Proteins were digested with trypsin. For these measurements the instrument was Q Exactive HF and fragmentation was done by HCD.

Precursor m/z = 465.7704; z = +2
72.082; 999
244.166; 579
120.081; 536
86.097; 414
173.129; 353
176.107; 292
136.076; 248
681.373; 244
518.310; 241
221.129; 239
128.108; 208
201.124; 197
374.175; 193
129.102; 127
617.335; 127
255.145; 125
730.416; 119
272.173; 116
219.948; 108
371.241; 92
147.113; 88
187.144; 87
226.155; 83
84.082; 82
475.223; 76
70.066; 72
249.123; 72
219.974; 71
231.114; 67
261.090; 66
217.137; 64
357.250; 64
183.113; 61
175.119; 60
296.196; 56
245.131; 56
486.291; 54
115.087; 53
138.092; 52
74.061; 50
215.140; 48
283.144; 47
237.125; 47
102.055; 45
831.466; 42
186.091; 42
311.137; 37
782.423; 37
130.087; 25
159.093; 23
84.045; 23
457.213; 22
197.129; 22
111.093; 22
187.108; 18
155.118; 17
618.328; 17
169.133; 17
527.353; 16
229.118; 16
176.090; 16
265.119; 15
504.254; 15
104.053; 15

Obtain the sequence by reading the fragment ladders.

The neutral mass of the precursor (m/z 465.7704, 2+) is 929.526 Da.

Start at 19.018 (water plus a proton) and follow the y series from the C-terminus:
y1 147.113: +128.095 = K
y2 244.166: +97.053 = P
y3 357.250: +113.084 = L/I
y4 486.291: +129.041 = E
y5 617.335: +131.044 = M
y6 730.416: +113.081 = L/I
y7 831.466: +101.050 = T
Whole peptide (MH+) minus the last y ion: 99.07 = V

The peptide in the match is VTLMEIPK, at 929.526 Da by calculation. Telling L from I takes more than these masses.

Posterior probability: 99%
Annotated peaks: V immonium (72.082); y2 (244.166); L/I immonium (86.097); a2 (173.129); b2 (201.124); internal-LME (374.175); y1-H2O (129.102); y5 (617.335); y6 (730.416); y1 (147.113); internal-TL-CO (187.144); y2-H2O (226.155); K-NH3 immonium (84.082); internal-TLME (475.223); P immonium (70.066); internal-ME (261.090); internal-LM-CO (217.137); y3 (357.250); b2-H2O (183.113); b3-H2O (296.196); internal-LM (245.131); y4 (486.291); T immonium (74.061); internal-TL (215.140); E immonium (102.055); y7 (831.466); y1-NH3 (130.087); E-H2O immonium (84.045); internal-TL-H2O (197.129); M immonium (104.053)
Further peaks fit a co-eluting peptide: FTYFVPR/2 at m/z 465.25, with y1 (175.119); b2 (249.123); y2 (272.173); y3 (371.241); y4 (518.310); y5 (681.373); y6 (782.423)